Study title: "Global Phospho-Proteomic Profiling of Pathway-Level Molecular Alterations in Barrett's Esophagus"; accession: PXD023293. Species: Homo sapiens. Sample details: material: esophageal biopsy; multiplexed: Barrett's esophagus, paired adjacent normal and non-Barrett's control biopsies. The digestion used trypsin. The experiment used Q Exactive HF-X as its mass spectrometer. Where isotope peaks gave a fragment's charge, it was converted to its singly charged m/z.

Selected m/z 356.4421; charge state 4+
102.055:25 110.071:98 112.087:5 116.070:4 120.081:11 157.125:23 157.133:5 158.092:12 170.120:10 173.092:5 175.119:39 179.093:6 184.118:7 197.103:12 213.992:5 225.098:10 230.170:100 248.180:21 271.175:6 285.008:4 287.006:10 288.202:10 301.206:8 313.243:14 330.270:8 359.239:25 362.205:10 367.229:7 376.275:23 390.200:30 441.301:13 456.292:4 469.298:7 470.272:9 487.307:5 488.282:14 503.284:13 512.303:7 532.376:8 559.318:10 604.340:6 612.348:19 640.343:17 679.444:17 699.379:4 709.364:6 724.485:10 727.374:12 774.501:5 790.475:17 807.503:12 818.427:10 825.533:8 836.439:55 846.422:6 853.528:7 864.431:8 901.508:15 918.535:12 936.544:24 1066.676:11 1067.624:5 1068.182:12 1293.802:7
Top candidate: (tmt)-C(cam)LHSHAEALR [0.99]
Modified residues: a TMT 6/10/11-plex tag on the N-terminus and carbamidomethylation on C1 | Calculated monoisotopic mass: 1421.7401 Da | Species: Homo sapiens | Measured neutral mass: 1421.739 Da
Peak annotations: 102.06 imm E, 110.07 imm H, 112.09 imm R-NH3, 158.09 y1-NH3, 175.12 y1, 230.17 cleaved tag, 271.18 y2-NH3, 288.20 y2, 359.24 y3, 362.21 a1, 390.20 b1, 470.27 y4-H2O, 488.28 y4, 503.28 b2, 559.32 y5, 612.35 a3, 640.34 b3, 699.38 a4, 709.36 b4-H2O, 727.37 b4, 836.44 a5, 846.42 b5-H2O, 864.43 b5